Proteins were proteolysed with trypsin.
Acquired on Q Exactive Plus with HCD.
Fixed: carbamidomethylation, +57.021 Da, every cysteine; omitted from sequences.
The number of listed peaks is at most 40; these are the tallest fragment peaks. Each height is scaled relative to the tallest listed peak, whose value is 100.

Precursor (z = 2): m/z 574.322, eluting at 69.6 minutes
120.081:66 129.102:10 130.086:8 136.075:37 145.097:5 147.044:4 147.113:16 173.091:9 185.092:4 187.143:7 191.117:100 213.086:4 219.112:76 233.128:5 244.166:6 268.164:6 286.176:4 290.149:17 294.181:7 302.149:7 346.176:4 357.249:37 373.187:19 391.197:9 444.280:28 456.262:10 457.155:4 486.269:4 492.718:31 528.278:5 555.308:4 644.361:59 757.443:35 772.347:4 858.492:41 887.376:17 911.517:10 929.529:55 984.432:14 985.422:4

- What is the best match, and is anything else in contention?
  1. AFATIAESPLK	0.99

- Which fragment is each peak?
  imm(F) 120.081, y1-H2O+ 129.102, y1-NH3+ 130.086, int. AT-CO 145.097, y1+ 147.113, int. AT 173.091, int. SP 185.092, a2+ 191.117, b2+ 219.112, int. ATI-H2O 268.164, int. ATI 286.176, b3+ 290.149, y3+ 357.249, b4-H2O+ 373.187, b4+ 391.197, y4+ 444.280, y9-H2O++ 456.262, b5-H2O+ 486.269, y5-H2O+ 555.308, y6+ 644.361, y7+ 757.443, y8+ 858.492, y9-H2O+ 911.517, y9+ 929.529
Looks chimeric with: YPDEDSFFK, charge 2, m/z 574.25; its peaks: y2+ 294.181, y4+ 528.278, y6+ 772.347, y7+ 887.376, y8+ 984.432